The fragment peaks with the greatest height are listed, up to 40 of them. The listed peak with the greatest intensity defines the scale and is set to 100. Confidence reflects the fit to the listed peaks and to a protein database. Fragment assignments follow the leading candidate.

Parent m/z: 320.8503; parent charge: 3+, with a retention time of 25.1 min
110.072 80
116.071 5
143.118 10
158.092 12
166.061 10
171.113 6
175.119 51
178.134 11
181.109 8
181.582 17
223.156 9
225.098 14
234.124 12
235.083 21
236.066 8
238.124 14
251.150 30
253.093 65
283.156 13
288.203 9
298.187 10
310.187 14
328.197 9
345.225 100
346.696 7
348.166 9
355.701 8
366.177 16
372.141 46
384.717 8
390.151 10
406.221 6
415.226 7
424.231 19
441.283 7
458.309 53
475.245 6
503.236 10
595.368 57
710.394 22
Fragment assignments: 175.12 y1 | 288.20 y2 | 345.23 y3 | 458.31 y4 | 595.37 y5 | 298.19 y5(2+) | 710.39 y6 | 355.70 y6(2+) | 424.23 y7(2+) | 283.16 y7(3+) | 251.15 b2 | 366.18 b3 | 503.24 b4 | 158.09 y1-17 | 328.20 y3-17 | 441.28 y4-17 | 346.70 y6-18(2+) | 415.23 y7-18(2+) | 348.17 b3-18 | 223.16 a2 | 143.12 internal LG-28 | 171.11 internal LG | 225.10 internal HD-28 | 253.09 internal HD | 390.15 internal HDH | 110.07 immonium H
Ranking:
1) LHDHLGLR - 99%
Precursor error: -1.1 ppm | Intensity explained: 78% | Bonds covered: 7 of 7 | Protein match: Long-chain fatty acid transport protein 2 (SLC27A2, O14975) | Precursor neutral mass: 959.529 Da

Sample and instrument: The sample derives from Homo sapiens. Ions fragmented via HCD.